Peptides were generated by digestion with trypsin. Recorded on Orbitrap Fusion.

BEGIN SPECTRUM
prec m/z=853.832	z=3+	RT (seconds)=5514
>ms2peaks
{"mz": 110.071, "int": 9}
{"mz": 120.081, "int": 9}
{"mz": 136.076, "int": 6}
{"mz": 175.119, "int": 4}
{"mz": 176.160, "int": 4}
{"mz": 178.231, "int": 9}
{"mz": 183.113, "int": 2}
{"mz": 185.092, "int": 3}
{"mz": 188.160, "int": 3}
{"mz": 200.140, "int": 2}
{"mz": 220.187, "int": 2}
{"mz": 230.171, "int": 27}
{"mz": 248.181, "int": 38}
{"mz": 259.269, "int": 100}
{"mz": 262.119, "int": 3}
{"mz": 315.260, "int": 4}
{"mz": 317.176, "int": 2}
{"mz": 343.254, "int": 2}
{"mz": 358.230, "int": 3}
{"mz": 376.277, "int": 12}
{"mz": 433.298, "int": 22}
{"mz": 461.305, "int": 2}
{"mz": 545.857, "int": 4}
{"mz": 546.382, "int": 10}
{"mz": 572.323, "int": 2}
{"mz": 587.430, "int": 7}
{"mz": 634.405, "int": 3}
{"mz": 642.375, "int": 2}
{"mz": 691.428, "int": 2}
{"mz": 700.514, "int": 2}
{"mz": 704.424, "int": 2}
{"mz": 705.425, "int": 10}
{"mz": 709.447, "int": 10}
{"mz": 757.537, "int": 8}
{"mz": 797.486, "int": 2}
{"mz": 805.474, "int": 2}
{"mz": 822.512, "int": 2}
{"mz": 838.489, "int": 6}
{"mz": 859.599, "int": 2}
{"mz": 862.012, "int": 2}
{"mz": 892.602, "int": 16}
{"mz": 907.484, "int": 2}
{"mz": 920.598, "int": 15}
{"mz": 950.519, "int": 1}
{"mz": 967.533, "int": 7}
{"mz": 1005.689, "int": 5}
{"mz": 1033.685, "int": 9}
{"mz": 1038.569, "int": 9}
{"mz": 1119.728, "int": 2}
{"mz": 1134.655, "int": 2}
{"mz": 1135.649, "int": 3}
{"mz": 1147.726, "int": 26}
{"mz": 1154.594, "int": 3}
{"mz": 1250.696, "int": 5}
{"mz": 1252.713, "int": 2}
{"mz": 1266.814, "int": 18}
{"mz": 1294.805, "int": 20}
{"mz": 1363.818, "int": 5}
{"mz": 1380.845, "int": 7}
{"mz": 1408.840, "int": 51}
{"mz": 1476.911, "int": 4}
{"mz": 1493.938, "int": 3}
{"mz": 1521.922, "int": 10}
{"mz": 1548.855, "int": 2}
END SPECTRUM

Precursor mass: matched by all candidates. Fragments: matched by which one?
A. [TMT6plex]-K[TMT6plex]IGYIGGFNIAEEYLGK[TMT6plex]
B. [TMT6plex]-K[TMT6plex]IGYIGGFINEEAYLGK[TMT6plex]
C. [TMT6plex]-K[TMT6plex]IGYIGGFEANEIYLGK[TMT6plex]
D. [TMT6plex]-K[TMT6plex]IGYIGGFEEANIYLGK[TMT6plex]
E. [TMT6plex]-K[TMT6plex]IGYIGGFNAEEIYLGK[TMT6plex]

Candidate A. Count the b and y ions that match: 17 for A, 14 for B, 12 for C, 12 for D and 13 for E.

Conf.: 99%
Peak annotations:
376.277: y1
433.298: y2
546.382: y3
709.447: y4
838.489: y5
967.533: y6
1038.569: y7
587.430: b1
700.514: b2
757.537: b3
920.598: b4
1033.685: b5
545.857: b6(2+)
1147.726: b7
1294.805: b8
1408.840: b9
1521.922: b10
892.602: a4
1005.689: a5
1119.728: a7
1380.845: a9
1493.938: a10
262.119: int FN
120.081: immonium F
136.076: immonium Y
230.171: whole tag